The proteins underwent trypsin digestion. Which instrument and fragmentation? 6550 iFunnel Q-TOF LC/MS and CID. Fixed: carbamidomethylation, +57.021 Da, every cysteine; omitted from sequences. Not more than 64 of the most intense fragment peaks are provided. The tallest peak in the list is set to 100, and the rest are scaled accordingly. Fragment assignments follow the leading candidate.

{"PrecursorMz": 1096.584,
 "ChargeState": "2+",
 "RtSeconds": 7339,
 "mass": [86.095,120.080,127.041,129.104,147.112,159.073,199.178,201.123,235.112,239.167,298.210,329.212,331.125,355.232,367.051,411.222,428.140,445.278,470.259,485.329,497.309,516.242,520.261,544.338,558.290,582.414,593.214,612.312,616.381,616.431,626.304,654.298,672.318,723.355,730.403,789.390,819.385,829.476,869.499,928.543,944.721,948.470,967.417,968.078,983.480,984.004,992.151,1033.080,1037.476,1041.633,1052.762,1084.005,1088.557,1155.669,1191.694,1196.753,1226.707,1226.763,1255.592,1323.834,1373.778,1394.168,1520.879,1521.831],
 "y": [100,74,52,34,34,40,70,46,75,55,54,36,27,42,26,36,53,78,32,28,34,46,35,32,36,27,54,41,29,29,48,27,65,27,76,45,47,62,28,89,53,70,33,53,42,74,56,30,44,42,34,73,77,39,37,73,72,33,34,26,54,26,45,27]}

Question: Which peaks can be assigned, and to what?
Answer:
- y1 +K, 147.112
- y4 +QAV, 445.278
- y5 +V, 544.338
- y7 +DA, 730.403
- y8 +V, 829.476
- y9 +V, 928.543
- y10 +L, 1041.633
- y11 +N, 1155.669
- y12 +A, 1226.707
- y13 +F, 1373.778
- b3 +LIA, 298.210
- b4 +G, 355.232
- b5 +D, 470.259
- b7 +SD, 672.318
- b8 +F, 819.385
- b10 +FA, 1037.476
- b7-H2O, 654.298
- a2, 199.178
- internal AGDS, 331.125
- L/I immonium, 86.095
- F immonium, 120.080

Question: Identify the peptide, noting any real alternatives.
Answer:
#1 LIAGDSDFFANLVVDAVQAVK	99%

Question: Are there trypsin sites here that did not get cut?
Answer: None.

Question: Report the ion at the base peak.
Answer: That peak, m/z 86.095, is L/I immonium: the immonium ion of leucine or isoleucine.

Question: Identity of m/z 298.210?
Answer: m/z 298.210 represents b3, namely the first 3 residues (LIA), charge 1+.